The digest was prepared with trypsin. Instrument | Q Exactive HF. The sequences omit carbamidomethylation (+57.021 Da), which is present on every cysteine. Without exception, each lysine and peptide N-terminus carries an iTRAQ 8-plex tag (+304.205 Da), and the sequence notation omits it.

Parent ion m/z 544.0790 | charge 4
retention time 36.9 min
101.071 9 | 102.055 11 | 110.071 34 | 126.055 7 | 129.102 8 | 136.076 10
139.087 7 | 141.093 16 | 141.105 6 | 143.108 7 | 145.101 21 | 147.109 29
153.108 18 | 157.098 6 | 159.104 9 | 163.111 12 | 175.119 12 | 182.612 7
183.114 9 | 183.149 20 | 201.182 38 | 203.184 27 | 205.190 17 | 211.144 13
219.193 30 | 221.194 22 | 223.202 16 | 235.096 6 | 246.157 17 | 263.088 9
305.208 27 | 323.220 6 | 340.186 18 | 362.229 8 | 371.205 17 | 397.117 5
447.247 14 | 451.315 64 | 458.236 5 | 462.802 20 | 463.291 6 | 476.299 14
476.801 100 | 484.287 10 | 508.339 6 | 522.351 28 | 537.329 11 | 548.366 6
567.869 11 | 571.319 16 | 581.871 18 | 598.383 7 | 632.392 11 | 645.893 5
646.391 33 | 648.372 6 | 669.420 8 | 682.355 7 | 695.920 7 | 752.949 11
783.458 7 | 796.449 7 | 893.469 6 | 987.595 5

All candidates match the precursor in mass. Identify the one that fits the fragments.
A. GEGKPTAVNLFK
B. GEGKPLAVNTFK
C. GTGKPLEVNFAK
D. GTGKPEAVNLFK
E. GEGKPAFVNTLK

C

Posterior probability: 0.99
Annotated peaks: {"y1": 451.315, "y2": 522.351, "y3": 669.420, "y4": 783.458, "b1": 362.229, "b4^2": 476.801, "b6^2": 581.871, "b7^2": 646.391, "b8^2": 695.920, "b9^2": 752.949, "int PLE": 340.186, "Imm-E": 102.055, "cleaved tag": 305.208}